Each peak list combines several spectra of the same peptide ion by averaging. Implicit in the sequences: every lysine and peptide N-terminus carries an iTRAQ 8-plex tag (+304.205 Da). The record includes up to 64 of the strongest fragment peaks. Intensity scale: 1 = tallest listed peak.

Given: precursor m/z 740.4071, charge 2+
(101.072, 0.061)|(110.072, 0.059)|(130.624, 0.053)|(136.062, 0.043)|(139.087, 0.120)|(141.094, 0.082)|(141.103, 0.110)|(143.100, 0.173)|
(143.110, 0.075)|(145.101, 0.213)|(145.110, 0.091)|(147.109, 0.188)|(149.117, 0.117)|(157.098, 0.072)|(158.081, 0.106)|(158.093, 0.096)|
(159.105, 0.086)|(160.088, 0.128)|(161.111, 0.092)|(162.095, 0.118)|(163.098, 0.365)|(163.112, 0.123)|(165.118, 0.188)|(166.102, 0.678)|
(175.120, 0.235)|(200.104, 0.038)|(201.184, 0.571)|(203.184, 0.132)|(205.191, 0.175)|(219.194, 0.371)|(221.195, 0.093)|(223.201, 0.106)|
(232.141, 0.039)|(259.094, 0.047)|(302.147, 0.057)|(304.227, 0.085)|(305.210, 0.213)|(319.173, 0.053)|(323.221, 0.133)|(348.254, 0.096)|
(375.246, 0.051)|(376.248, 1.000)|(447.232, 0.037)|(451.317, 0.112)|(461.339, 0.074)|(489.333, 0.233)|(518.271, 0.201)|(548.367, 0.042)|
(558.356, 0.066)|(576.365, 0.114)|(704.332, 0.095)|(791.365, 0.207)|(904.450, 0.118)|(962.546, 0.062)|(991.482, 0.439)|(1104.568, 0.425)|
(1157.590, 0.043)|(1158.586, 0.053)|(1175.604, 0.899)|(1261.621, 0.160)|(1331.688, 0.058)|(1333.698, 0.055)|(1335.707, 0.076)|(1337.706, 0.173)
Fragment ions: 175.120 (y1 +R); 232.141 (y2 +G); 319.173 (y3 +S); 447.232 (y4 +Q); 518.271 (y5 +A); 704.332 (y7 +GE); 791.365 (y8 +S); 904.450 (y9 +L); 991.482 (y10 +S); 1104.568 (y11 +I); 376.248 (b1 +A); 489.333 (b2 +I); 576.365 (b3 +S); 962.546 (b7); 158.093 (y1-NH3); 302.147 (y3-NH3); 558.356 (b3-H2O); 348.254 (a1); 461.339 (a2); 548.367 (a3); 101.072 (imm. Q); 305.210 (intact tag)
Sequence: AISLSGEAQSGR [0.99]
Mods: only the fixed ones | Molecular formula: C54[13C]7H106N19[15N]O22 | Monoisotopic mass: 1478.7996 Da | Bonds covered: 10 of 11 | Source protein: Protein YdgA (ydgA, P77804) | Residues the ladder does not order: G6-E7

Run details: organism=Escherichia coli. The method of fragmentation was HCD.